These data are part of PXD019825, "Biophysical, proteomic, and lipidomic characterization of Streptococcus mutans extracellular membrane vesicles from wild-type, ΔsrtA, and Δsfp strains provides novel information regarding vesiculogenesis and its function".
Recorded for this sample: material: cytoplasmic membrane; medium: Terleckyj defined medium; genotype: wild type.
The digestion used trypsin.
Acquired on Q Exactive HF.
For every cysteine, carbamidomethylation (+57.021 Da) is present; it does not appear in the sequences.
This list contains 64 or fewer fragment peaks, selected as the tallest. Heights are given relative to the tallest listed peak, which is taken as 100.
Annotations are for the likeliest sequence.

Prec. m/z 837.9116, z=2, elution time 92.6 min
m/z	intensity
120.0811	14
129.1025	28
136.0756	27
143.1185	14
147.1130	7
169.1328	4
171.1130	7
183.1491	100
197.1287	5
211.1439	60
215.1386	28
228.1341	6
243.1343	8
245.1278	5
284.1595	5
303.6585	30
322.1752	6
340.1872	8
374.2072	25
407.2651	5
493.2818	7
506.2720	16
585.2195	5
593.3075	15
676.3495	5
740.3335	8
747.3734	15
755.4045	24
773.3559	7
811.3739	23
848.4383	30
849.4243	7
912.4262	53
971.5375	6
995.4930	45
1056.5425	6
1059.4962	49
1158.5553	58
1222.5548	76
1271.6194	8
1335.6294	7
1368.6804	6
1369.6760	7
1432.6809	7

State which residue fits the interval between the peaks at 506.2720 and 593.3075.
The distance between the peaks is 87.0355, which fits the residue mass of serine (S), 87.0320.

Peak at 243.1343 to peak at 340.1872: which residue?
The gap comes to 97.0529. The residue that fits is proline (P), residue mass 97.0528.

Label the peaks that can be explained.
1222.5548 -> y10, 1158.5553 -> y10-CH4SO, 912.4262 -> y8, 1059.4962 -> y9, 995.4930 -> y9-CH4SO, 215.1386 -> a2, 136.0756 -> imm(Y), 374.2072 -> internal PIY, 811.3739 -> y7, 506.2720 -> y4, 593.3075 -> y5, 747.3734 -> y7-CH4SO, 120.0811 -> imm(F), 243.1343 -> b2, 740.3335 -> y6, 340.1872 -> b3, 1432.6809 -> y12, 1335.6294 -> y11, 322.1752 -> b3-H2O

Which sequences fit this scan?
ELPIYFTAM(ox)SPSFR (prob. 0.99)

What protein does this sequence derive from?
Serine--tRNA ligase (serS, Q8DSB7), residues 248 to 261.

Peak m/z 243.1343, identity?
Identity of m/z 243.1343: b2 - the first 2 residues (EL), charge 1+.

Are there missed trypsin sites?
None were missed.